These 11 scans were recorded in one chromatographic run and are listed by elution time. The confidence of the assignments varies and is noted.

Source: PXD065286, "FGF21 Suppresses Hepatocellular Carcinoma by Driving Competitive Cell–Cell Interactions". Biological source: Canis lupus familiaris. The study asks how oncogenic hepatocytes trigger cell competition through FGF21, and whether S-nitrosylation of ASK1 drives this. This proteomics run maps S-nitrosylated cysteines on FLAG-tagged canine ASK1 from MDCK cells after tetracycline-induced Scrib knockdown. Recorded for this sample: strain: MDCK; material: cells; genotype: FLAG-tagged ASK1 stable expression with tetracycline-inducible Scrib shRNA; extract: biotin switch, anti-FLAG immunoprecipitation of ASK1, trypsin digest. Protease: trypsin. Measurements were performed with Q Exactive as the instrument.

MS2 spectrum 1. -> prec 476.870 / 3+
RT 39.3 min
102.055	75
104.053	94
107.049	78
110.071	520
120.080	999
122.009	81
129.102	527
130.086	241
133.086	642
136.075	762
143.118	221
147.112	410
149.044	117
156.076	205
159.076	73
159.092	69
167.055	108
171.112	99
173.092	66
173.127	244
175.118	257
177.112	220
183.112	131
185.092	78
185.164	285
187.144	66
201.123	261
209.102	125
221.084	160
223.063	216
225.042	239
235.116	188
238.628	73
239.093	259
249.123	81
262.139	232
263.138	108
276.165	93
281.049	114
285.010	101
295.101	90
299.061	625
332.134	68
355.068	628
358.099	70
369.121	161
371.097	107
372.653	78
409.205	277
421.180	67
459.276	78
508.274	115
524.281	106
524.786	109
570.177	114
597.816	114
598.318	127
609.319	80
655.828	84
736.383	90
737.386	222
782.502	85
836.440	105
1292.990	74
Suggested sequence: DPHAC[+45.9877]YSTVFDK (0.90)
Assigned peaks:
| m/z | ion |
|---|---|
| 147.112 | y1 |
| 262.139 | y2 |
| 409.205 | y3 |
| 508.274 | y4 |
| 609.319 | y5 |
| 421.180 | b4 |
| 570.177 | b5 |
| 129.102 | y1-H2O |
| 130.086 | y1-NH3 |
| 332.134 | b3-H2O |
| 185.092 | a2 |
| 358.099 | internal HAC[+45.9877] |
| 110.071 | Imm-H |
| 120.080 | Imm-F |
| 136.075 | Imm-Y |

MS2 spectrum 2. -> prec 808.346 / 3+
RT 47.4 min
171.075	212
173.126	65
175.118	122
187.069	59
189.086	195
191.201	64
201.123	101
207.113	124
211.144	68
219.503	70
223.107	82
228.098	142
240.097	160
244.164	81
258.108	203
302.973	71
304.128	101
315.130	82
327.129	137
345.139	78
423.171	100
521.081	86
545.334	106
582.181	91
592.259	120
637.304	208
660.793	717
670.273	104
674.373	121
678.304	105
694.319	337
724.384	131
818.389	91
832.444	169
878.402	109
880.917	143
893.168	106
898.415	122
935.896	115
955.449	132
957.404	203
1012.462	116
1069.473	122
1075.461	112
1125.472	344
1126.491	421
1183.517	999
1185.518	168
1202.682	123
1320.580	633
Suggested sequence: STSSFSC[+45.9877]LSRHGGGGGGFGGGGFGSR as its M+1 isotope (0.90)
Assigned peaks:
| m/z | ion |
|---|---|
| 175.118 | y1 |
| 637.304 | y7 |
| 694.319 | y8 |
| 898.415 | y10 |
| 955.449 | y11 |
| 1012.462 | y12 |
| 1069.473 | y13 |
| 1126.491 | y14 |
| 1183.517 | y15 |
| 592.259 | y15 2+ |
| 1320.580 | y16 |
| 660.793 | y16 2+ |
| 189.086 | b2 |
| 171.075 | b2-H2O |
| 258.108 | b3-H2O |
| 345.139 | b4-H2O |
| 173.126 | internal LS-CO |
| 201.123 | internal LS |

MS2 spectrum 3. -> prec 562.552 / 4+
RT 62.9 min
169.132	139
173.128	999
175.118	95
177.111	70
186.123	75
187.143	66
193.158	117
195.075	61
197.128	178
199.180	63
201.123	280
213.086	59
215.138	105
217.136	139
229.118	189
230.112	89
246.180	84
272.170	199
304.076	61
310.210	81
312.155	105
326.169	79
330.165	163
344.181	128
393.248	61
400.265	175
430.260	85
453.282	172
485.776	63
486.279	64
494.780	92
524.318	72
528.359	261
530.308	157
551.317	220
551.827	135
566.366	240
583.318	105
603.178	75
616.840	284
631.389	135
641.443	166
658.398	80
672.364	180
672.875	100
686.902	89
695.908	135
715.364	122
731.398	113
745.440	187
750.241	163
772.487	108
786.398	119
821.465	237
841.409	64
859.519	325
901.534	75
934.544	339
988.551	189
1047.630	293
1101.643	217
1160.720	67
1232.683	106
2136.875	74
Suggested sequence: AGKPVIC[+45.9877]ATQMLESMIKKPR (0.90)
Assigned peaks:
| m/z | ion |
|---|---|
| 175.118 | y1 |
| 272.170 | y2 |
| 400.265 | y3 |
| 528.359 | y4 |
| 641.443 | y5 |
| 772.487 | y6 |
| 859.519 | y7 |
| 430.260 | y7 2+ |
| 988.551 | y8 |
| 494.780 | y8 2+ |
| 1101.643 | y9 |
| 551.317 | y9 2+ |
| 1232.683 | y10 |
| 616.840 | y10 2+ |
| 731.398 | y12 2+ |
| 841.409 | y14 2+ |
| 453.282 | b5 |
| 566.366 | b6 |
| 715.364 | b7 |
| 786.398 | b8 |
| 485.776 | y8-H2O 2+ |
| 486.279 | y8-NH3 2+ |
| 672.364 | y11-NH3 2+ |
| 310.210 | internal PVI |
| 312.155 | internal LES-H2O |
| 330.165 | internal LES |

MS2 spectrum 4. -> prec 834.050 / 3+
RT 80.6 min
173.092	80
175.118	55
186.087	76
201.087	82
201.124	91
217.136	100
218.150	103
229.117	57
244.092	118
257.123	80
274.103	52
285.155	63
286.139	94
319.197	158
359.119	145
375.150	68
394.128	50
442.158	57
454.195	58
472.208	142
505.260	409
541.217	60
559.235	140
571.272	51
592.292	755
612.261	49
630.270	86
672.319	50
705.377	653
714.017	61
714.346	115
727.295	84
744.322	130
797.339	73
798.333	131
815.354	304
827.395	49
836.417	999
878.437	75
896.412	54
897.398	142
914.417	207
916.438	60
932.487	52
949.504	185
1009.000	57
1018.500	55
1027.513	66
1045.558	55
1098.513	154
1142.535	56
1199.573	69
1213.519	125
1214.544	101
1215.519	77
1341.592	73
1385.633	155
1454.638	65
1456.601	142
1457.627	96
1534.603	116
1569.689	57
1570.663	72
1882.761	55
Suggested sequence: AEGSDVANAVLDGADC[+45.9877]IM[+15.9949]LSGETAK as its M+1 isotope (0.90)
Assigned peaks:
| m/z | ion |
|---|---|
| 218.150 | y2 |
| 319.197 | y3 |
| 505.260 | y5 |
| 592.292 | y6 |
| 705.377 | y7 |
| 1214.544 | y24 2+ |
| 201.087 | b2 |
| 559.235 | b6 |
| 630.270 | b7 |
| 744.322 | b8 |
| 815.354 | b9 |
| 914.417 | b10 |
| 1027.513 | b11 |
| 1142.535 | b12 |
| 1199.573 | b13 |
| 1385.633 | b15 |
| 1534.603 | b16 |
| 201.124 | y2-NH3 |
| 442.158 | b5-H2O |
| 541.217 | b6-H2O |
| 612.261 | b7-H2O |
| 727.295 | b8-NH3 |
| 797.339 | b9-H2O |
| 798.333 | b9-NH3 |
| 896.412 | b10-H2O |
| 897.398 | b10-NH3 |
| 173.092 | a2 |
| 186.087 | internal AN |
| 229.117 | internal LD |
| 244.092 | internal DGA |
| 257.123 | internal ANA |
| 274.103 | internal EGS |
| 285.155 | internal VAN |
| 286.139 | internal DVA |
| 359.119 | internal DGAD |
| 375.150 | internal SGET |

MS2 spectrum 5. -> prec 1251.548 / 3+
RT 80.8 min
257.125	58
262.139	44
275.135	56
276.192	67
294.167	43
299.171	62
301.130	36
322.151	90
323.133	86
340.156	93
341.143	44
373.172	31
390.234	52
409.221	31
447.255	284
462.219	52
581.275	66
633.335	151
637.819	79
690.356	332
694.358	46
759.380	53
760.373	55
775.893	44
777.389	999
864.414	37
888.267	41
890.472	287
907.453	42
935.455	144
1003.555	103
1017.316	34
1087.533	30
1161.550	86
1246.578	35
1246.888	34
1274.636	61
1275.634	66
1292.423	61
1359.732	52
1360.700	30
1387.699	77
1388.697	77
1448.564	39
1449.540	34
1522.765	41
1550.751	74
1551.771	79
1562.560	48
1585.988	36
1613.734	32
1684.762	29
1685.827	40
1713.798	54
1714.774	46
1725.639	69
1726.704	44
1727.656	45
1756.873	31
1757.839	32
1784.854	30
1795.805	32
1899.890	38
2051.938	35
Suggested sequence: RHPYFYAPELLYYAN[+0.9840]KYNGVFQEC[+45.9877]C[+45.9877]QAEDK (0.85)
Assigned peaks:
| m/z | ion |
|---|---|
| 262.139 | y2 |
| 462.219 | y4 |
| 888.267 | y7 |
| 1017.316 | y8 |
| 1292.423 | y10 |
| 1562.560 | y13 |
| 1725.639 | y14 |
| 294.167 | b2 |
| 864.414 | b6 |
| 935.455 | b7 |
| 1161.550 | b9 |
| 581.275 | b9 2+ |
| 1274.636 | b10 |
| 637.819 | b10 2+ |
| 1387.699 | b11 |
| 694.358 | b11 2+ |
| 1550.751 | b12 |
| 775.893 | b12 2+ |
| 1784.854 | b14 |
| 1899.890 | b15 |
| 373.172 | y3-H2O |
| 1087.533 | b17-NH3 2+ |
| 907.453 | a7 |
| 1756.873 | a14 |
| 1275.634 | b10 isotope |
| 1388.697 | b11 isotope |

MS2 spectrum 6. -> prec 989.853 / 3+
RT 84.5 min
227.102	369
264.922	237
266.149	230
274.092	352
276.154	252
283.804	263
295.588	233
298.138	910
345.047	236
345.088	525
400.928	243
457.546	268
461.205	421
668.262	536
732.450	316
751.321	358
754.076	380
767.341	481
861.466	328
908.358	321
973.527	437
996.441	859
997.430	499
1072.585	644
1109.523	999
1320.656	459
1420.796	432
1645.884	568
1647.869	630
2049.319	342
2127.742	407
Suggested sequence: MHGGGPMVTAGLPLPEAYIVENLELVEK as its M+3 isotope (0.90)
Theoretical neutral mass: 2963.5137 Da
Assigned peaks:
| m/z | ion |
|---|---|
| 276.154 | y2 |
| 973.527 | y8 |
| 1072.585 | y9 |
| 1645.884 | y14 |
| 668.262 | b7 |
| 767.341 | b8 |
| 996.441 | b11 |
| 1109.523 | b12 |
| 461.205 | b10-H2O 2+ |
| 298.138 | a3 |
| 227.102 | internal PE |

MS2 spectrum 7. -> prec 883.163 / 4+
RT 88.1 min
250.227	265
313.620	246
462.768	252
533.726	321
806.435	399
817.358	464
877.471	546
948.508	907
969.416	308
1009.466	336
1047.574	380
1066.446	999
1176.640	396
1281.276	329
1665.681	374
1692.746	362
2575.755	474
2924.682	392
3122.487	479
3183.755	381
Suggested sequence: C[+45.9877]PPGVVPAC[+45.9877]HNSEDTVTISGPQAEVAAFLEELR as its M+1 isotope (0.60)
Assigned peaks:
| m/z | ion |
|---|---|
| 806.435 | y6 |
| 877.471 | y7 |
| 948.508 | y8 |
| 1047.574 | y9 |

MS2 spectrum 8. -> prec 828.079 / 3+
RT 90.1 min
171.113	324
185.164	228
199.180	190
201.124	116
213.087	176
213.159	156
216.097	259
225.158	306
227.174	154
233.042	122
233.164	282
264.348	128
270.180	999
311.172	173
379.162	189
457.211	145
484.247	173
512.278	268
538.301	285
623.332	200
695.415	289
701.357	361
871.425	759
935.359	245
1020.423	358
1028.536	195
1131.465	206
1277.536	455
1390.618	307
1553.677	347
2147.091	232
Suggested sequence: GLVLIAFSQYLQ[+0.9840]QC[+45.9877]PFDEHVK (0.70) or GLVLIAFSQYLQQ[+0.9840]C[+45.9877]PFDEHVK (0.20)
The site of the modification is ambiguous.
Assigned peaks under the best match:
| m/z | ion |
|---|---|
| 512.278 | y4 |
| 871.425 | y7 |
| 1020.423 | y8 |
| 1277.536 | y10 |
| 1390.618 | y11 |
| 1553.677 | y12 |
| 171.113 | b2 |
| 270.180 | b3 |
| 1131.465 | y9-NH3 |
| 185.164 | internal LV-CO |
| 199.180 | internal LI-CO |
| 213.159 | internal LV |
| 216.097 | internal SQ |
| 227.174 | internal LI |
| 379.162 | internal SQY |

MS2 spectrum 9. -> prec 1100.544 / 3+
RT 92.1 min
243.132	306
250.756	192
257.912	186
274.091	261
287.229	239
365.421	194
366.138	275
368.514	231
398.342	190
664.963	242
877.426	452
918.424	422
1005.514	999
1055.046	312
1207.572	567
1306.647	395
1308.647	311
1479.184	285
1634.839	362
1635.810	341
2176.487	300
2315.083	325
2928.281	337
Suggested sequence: EIVDTNGAGDAFVGGFLSQLVSDKPLTEC[+45.9877]IR as its M+2 isotope (0.50) or EIVDTN[+0.9840]GAGDAFVGGFLSQLVSDKPLTEC[+45.9877]IR as its M+1 isotope (0.05)
Either deamidation, or the instrument picked a heavier isotope.
Assigned peaks under the best match:
| m/z | ion |
|---|---|
| 877.426 | y7 |
| 1005.514 | y8 |
| 1207.572 | y10 |
| 1306.647 | y11 |
| 1634.839 | y14 |
| 243.132 | b2 |

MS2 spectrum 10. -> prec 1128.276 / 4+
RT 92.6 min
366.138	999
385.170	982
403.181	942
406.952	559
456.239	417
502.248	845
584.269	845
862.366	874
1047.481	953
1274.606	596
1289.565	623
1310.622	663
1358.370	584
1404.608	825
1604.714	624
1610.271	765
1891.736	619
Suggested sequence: VSDTVVEPYNATLSVHQLVENTDETYSIDNEALYDIC[+45.9877]FR as its M+1 isotope (0.60)
Assigned peaks:
| m/z | ion |
|---|---|
| 584.269 | y4 |
| 862.366 | y6 |
| 1289.565 | y10 |
| 1404.608 | y11 |
| 1604.714 | y13 |
| 403.181 | b4 |
| 502.248 | b5 |
| 385.170 | b4-H2O |

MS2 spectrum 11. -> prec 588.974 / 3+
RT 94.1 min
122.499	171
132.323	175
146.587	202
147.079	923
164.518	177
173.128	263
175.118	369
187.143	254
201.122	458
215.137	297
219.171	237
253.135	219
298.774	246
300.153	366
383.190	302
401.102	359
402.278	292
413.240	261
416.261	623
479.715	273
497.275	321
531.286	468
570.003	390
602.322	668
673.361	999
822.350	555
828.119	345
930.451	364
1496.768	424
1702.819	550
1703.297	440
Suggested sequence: LTAIDILTTC[+45.9877]AADIQR as its M+1 isotope (0.90)
Assigned peaks:
| m/z | ion |
|---|---|
| 175.118 | y1 |
| 416.261 | y3 |
| 531.286 | y4 |
| 602.322 | y5 |
| 673.361 | y6 |
| 822.350 | y7 |
| 215.137 | b2 |
| 187.143 | a2 |
| 300.153 | internal AID |
| 413.240 | internal AIDI |